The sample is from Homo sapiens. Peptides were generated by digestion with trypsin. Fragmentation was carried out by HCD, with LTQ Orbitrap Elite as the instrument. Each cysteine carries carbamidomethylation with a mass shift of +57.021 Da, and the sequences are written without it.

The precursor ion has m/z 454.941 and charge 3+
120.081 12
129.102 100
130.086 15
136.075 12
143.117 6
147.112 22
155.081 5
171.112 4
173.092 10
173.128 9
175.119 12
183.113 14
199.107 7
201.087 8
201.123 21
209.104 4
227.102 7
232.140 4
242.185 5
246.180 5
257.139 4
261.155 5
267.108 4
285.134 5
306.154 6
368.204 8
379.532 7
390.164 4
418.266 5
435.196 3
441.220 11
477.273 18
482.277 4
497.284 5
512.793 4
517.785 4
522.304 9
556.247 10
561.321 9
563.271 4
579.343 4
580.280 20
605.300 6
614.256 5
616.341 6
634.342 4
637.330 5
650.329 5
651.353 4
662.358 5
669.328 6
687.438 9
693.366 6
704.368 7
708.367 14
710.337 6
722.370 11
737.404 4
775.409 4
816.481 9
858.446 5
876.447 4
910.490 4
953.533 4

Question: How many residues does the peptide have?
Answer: A total of 13 residues.

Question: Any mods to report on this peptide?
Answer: No.

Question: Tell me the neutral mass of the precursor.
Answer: 1361.801 Da, the result of (m/z minus 1.00728) times 3.

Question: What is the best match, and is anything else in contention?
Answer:
1. LKPAHEGLVATVK | 0.99

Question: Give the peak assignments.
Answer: 147.112: y1 | 246.180: y2 | 418.266: y4 | 687.438: y7 | 816.481: y8 | 953.533: y9 | 477.273: y9(2+) | 512.793: y10(2+) | 561.321: y11(2+) | 242.185: b2 | 129.102: y1-H2O | 130.086: y1-NH3 | 201.123: y4-NH3(2+) | 306.154: int(PAH) | 435.196: int(PAHE) | 605.300: int(PAHEGL)

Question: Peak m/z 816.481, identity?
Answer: m/z 816.481 represents y8, namely the last 8 residues (EGLVATVK), charge 1+.